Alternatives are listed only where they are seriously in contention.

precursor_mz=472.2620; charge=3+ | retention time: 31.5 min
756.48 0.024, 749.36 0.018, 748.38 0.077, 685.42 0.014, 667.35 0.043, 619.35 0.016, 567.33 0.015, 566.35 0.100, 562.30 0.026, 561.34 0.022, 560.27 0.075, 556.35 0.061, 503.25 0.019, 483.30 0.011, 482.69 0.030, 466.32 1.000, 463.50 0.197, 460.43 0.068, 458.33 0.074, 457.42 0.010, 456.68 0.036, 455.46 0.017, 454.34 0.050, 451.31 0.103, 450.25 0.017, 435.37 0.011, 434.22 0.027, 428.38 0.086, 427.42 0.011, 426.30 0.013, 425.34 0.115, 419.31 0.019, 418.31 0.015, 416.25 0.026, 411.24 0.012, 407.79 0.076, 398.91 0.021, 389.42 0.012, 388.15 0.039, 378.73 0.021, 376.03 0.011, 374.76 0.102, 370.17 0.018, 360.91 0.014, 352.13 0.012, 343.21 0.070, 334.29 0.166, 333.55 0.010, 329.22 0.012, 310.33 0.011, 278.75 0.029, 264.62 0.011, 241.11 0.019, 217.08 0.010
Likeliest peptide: [TMTpro]-EQGETDK[TMTpro]
Match confidence: confident, 99%
Precursor error: +3.2 ppm
Matched intensity: 59%
Bonds covered: 6 of 6
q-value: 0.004
From protein: Surfeit locus protein 6 homolog (Surf6, Q9VDS6)
Position in protein: 224-230
Protein's organism: Drosophila melanogaster
Precursor neutral mass: 1413.764 Da
Residues the ladder does not order: none
Fragment annotation:
ion	m/z
y3^2+	334.29
b4^2+	374.76
y4^2+	398.91
b5-H2O^2+	416.25
b5^2+	425.34
b1	434.22
y1	451.31
precursor-H2O^3+	466.32
b2	562.30
y2	566.35
y2 13C	567.33
y3	667.35
b4	748.38
b4 13C	749.36

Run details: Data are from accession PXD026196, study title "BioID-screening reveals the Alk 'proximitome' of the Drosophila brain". Biological source: Drosophila melanogaster. Streptavidin pull-down of biotinylated proteins from larval brains, on-bead LysC/trypsin digestion, TMTpro labelling, high-pH reversed-phase fractionation; nanoLC C18 on Orbitrap Fusion Lumos, data-dependent SPS-MS3 reporter quantitation. Conditions of this sample: material: larval brain; extract: streptavidin pull-down of biotinylated proteins. The protease used was trypsin. The mass spectrometer used was Orbitrap Fusion Lumos, with CID as the fragmentation method. Fragment masses are of low resolution, good to about 0.5 m/z.